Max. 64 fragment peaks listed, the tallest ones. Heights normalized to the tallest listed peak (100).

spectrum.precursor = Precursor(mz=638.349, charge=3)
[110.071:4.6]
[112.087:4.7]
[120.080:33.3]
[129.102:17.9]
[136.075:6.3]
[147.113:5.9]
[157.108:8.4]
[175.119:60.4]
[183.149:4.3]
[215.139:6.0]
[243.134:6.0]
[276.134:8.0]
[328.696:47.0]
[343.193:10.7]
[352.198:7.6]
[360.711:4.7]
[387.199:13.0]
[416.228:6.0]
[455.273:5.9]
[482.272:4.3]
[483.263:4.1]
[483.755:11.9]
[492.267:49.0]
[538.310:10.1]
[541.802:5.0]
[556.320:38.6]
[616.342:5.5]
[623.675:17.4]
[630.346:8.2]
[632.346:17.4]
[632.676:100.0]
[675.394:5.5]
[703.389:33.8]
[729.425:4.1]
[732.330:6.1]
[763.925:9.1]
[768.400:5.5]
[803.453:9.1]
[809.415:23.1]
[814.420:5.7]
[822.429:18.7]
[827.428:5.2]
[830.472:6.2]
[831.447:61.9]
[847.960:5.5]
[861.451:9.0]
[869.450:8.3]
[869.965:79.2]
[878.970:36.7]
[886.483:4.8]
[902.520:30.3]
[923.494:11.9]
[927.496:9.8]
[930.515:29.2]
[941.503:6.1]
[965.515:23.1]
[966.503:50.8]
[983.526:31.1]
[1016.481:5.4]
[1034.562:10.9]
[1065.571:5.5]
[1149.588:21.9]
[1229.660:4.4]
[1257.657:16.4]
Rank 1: RIGGATFQVPTEIRPDR
Confidence: 0.99
PTMs: none
Molecular formula: C83H137N27O25
Calculated monoisotopic mass: 1912.0279 Da
Share of listed intensity explained: 83%
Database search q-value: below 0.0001
Neutral mass: 1912.025 Da
Explained peaks: 112.087 immonium R-NH3; 120.080 immonium F; 157.108 y1-H2O; 175.119 y1; 215.139 internal EI-CO; 243.134 internal EI; 276.134 internal FQ; 328.696 y5++; 343.193 b7-H2O++; 352.198 b7++; 387.199 y3; 416.228 b8++; 455.273 b5; 482.272 internal IRPD; 483.263 y8-H2O++; 483.755 y8-NH3++; 492.267 y8++; 538.310 b6-H2O; 541.802 y9++; 556.320 b6; 632.346 p-H2O+++; 632.676 p-NH3+++; 675.394 a7; 703.389 b7; 763.925 b14++; 768.400 y6-NH3; 803.453 b15-H2O++; 814.420 b8-NH3; 822.429 y15++; 831.447 b8; 861.451 b16-NH3++; 869.450 y7-NH3; 869.965 b16++; 878.970 y16++; 902.520 a9; 930.515 b9; 965.515 y8-H2O; 966.503 y8-NH3; 983.526 y8; 1065.571 y9-NH3; 1229.660 a12; 1257.657 b12
Probably co-isolated: KDGFTLAQEIR/2 at m/z 639.34, with 616.342 y5; 729.425 y6; 830.472 y7; 1034.562 y9; 1149.588 y10

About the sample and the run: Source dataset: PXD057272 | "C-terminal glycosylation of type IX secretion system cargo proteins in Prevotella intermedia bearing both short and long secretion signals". The material is from Prevotella intermedia ATCC 25611 = DSM 20706. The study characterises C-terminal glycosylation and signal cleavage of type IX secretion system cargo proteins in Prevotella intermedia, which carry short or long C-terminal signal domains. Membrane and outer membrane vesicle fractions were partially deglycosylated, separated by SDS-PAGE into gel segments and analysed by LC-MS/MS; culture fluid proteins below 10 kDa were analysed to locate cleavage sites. Conditions of this sample: strain: ATCC 25611; medium: brain-heart infusion and tryptic soy broth with hemin, vitamin K and cysteine; time: 24 h growth. Digestion enzyme: trypsin. The instrument was Orbitrap Fusion Lumos.